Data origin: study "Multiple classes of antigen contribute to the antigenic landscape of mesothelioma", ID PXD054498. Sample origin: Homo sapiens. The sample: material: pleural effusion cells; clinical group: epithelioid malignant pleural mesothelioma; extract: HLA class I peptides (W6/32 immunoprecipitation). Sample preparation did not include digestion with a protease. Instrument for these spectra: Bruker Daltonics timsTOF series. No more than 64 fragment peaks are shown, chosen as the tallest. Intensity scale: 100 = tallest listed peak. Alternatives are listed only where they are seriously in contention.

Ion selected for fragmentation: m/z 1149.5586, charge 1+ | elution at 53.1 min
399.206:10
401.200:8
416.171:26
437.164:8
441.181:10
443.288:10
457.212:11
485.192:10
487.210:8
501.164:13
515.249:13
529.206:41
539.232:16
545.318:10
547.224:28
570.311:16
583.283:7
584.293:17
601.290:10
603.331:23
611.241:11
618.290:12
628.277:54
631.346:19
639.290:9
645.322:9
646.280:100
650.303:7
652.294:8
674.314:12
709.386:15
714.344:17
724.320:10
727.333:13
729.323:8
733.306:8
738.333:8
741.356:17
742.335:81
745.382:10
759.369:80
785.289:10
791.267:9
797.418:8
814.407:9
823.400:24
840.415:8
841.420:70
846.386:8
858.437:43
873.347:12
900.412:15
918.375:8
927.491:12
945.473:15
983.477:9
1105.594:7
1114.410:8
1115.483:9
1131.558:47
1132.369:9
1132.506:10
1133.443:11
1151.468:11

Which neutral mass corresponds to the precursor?
1148.551 Da, where the mass equals 1 times (m/z − 1.00728).

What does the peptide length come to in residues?
It contains 10 residues.

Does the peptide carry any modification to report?
No.

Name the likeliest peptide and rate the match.
NEATMVLVSW
ID confidence: 99%
Other contenders: none

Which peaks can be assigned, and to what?
646.28,b_6
742.34,b_7-NH3
759.37,b_7
841.42,b_8-NH3
628.28,b_6-H2O
1131.56,parent-H2O
858.44,b_8
529.21,b_5-H2O
547.22,b_5
416.17,b_4
603.33,y_5
741.36,b_7-H2O
945.47,b_9
618.29,a_6
927.49,b_9-H2O
1132.51,parent-NH3
840.42,b_8-H2O

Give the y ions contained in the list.
y5.

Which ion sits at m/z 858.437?
m/z 858.437 is identified as b_8, representing the first 8 residues (NEATMVLV), charge 1+.